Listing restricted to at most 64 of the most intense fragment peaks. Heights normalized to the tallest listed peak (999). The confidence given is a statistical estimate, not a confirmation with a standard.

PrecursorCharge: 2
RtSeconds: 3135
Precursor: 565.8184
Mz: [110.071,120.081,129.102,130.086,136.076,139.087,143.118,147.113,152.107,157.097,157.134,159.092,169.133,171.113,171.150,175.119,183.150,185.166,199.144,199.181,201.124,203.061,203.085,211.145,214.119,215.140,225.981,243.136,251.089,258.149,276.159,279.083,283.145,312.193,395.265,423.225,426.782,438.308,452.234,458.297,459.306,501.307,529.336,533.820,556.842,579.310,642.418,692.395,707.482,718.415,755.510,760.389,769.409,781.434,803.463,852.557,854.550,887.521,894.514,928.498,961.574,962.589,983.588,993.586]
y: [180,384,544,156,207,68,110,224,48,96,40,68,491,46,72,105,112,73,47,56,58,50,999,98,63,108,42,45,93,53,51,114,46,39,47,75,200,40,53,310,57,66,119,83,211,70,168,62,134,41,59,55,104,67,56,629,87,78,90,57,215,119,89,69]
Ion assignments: 147.113 [y1], 458.297 [y4], 529.336 [y5], 642.418 [y6], 755.510 [y7], 852.557 [y8], 426.782 [y8++], 983.588 [y9], 279.083 [b2], 129.102 [y1-H2O], 130.086 [y1-NH3], 251.089 [a2], 533.820 [precursor-CH4SO++], 312.193 [int. PLT], 395.265 [int. PLLA]
Possible sequences:
* M[+15.9949]MPLLAPLTK | 75%
* MM[+15.9949]PLLAPLTK | 25%
Protein: NADH-ubiquinone oxidoreductase chain 4 (ND4, C7S7B5); Precursor neutral mass: 1129.622 Da

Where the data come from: Sample organism: Scophthalmus maximus. Experimental condition: material: liver lipid droplets; time: 48 hours post-injection; treatment: PBS injection (control). The enzyme used for digestion was trypsin. The instrument in this experiment was Q Exactive HF; ions were fragmented by HCD.